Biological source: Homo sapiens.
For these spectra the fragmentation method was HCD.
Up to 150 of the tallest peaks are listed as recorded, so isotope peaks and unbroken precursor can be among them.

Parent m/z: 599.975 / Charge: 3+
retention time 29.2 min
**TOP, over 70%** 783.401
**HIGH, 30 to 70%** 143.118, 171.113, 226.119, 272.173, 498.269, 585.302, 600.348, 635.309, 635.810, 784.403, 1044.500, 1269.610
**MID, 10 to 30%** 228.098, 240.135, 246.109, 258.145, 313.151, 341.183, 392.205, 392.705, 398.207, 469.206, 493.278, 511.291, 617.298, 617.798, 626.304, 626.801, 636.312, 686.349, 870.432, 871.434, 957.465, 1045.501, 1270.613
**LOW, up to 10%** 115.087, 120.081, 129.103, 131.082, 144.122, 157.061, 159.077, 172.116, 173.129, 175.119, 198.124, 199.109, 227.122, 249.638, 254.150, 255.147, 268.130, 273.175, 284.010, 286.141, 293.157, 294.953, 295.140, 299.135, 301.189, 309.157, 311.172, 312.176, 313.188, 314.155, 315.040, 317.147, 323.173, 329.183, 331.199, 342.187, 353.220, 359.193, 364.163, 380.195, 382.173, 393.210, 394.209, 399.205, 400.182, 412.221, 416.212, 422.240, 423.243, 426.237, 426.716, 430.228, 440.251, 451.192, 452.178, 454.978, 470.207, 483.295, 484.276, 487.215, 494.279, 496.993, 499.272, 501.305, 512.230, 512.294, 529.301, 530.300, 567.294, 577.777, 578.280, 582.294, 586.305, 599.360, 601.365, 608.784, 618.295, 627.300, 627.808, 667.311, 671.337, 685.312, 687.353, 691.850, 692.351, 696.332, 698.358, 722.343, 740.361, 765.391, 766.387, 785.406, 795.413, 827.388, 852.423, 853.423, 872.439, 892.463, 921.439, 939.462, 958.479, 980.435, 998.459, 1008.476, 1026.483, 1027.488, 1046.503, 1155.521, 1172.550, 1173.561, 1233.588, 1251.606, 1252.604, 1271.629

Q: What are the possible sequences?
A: AVSASIPQSSSPTSPEPR
Conf.: 99%

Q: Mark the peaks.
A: internal SA-CO 131.082; a2 143.118; a2 13C 144.122; internal SA 159.077; b2 171.113; b2 13C 172.116; y1 175.119; internal PQ-CO 198.124; internal PT 199.109; internal PQ 226.119; internal PQ 13C 227.122; internal SAS-H2O 228.098; b3-H2O 240.135; internal SAS 246.109; y4^2+ 249.638; y2-NH3 255.147; b3 258.145; internal SPT-H2O 268.130; y2 272.173; y2 13C 273.175; internal SPT 286.141; y5^2+ 293.157; internal PQS-H2O 295.140; a4 301.189; b4-H2O 311.172; b4-H2O 13C 312.176; internal PQS 313.151; internal PQS 13C 314.155; b4 329.183; internal SASI 359.193; y7^2+ 392.205; y7^2+ 13C 392.705; y7^2+ 13C2 393.210; b5-H2O 398.207; internal PQSS 400.182; b5 416.212; internal SIPQ 426.237; y8-H2O^2+ 426.716; internal PQSSS 487.215; y4 498.269; y4 13C 499.272; a6 501.305; b6-H2O 511.291; b6-H2O 13C 512.294; b6 529.301; b6 13C 530.300; y5-H2O 567.294; y11-H2O^2+ 577.777; y11-H2O^2+ 13C 578.280; y5 585.302; y5 13C 586.305; y12-H2O^2+ 626.304; y12-NH3^2+ 626.801; y12-NH3^2+ 13C 627.300; y12^2+ 635.309; y12^2+ 13C 635.810; y12^2+ 13C2 636.312; y6 686.349; y6 13C 687.353; y13^2+ 691.850; y13^2+ 13C 692.351; y7-H2O 765.391; y7 783.401; y7 13C 784.403; y7 13C2 785.406; y8-H2O 852.423; y8-H2O 13C 853.423; y8 870.432; y8 13C 871.434; y8 13C2 872.439; y9-H2O 939.462; y9 957.465; y10-H2O 1026.483; y10-H2O 13C 1027.488; y10 1044.500; y10 13C 1045.501; y10 13C2 1046.503; y11-NH3 1155.521; y11 1172.550; y11 13C 1173.561; y12-H2O 1251.606; y12-H2O 13C 1252.604; y12 1269.610; y12 13C 1270.613

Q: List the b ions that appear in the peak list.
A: b2, b3, b4, b5 and b6.

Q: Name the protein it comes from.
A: Zinc finger protein Pegasus (IKZF5, Q9H5V7), residues 299 to 316.

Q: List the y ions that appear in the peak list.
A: y1, y2, y4, y5, y6, y7, y8, y9, y10, y11, y12 and y13.

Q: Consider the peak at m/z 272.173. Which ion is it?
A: The peak at m/z 272.173 comes from y2, that is, the last 2 residues (PR), charge 1+.